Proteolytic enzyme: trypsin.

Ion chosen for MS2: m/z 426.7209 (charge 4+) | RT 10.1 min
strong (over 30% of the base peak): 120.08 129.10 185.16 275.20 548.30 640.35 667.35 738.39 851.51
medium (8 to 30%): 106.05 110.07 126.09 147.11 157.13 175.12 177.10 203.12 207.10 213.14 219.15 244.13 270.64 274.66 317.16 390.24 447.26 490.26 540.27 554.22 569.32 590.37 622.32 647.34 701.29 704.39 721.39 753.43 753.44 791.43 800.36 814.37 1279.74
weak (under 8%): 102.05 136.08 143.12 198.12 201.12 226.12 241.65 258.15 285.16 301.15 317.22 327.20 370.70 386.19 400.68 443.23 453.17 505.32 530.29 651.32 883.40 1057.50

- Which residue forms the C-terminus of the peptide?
  It is lysine (K).

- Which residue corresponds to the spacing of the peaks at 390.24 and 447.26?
  Gap: 57.02 | Match: glycine (G) | Residue mass: 57.02

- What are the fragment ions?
  - 102.05: immonium E
- 110.07: immonium H
- 120.08: immonium F
- 147.11: y1+
- 219.15: a2+
- 274.66: y5++
- 301.15: int. GDK
- 390.24: y3+
- 400.68: b7++
- 447.26: y4+
- 453.17: int. HEAD
- 530.29: y5-H2O+
- 548.30: y5+
- 704.39: y7+
- 791.43: y8+
- 800.36: b7+
- 1057.50: b10+

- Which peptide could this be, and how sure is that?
  VFTHEADLSGVTGDKK
P(correct): 0.99

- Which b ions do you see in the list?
  b7 and b10.

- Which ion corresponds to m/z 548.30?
  m/z 548.30 is y5+: the last 5 residues (TGDKK), charge 1+.